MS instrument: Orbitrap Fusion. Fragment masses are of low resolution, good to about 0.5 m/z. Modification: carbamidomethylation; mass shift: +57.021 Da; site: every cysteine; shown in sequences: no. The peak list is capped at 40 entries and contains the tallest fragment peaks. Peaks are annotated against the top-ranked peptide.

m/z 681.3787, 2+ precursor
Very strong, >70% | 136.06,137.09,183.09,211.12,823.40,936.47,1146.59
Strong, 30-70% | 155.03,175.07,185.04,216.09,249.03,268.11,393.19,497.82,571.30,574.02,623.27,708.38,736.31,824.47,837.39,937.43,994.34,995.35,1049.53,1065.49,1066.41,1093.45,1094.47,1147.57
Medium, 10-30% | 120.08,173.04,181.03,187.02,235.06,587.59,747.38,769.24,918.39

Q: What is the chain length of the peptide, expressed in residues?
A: Length: 12 residues.

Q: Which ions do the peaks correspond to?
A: 155.03 -> y1 +K(+8), 393.19 -> y3 +HT, 623.27 -> y5 +TE, 736.31 -> y6 +L, 823.40 -> y7 +S, 936.47 -> y8 +I, 1049.53 -> y9 +L, 1146.59 -> y10 +P, 574.02 -> y10^2, 216.09 -> b2 +SQ, 918.39 -> y8-H2O, 824.47 -> y7 isotope, 937.43 -> y8 isotope, 1147.57 -> y10 isotope

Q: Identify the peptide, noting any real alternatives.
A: SQPLISLTEHTK(+8) (high)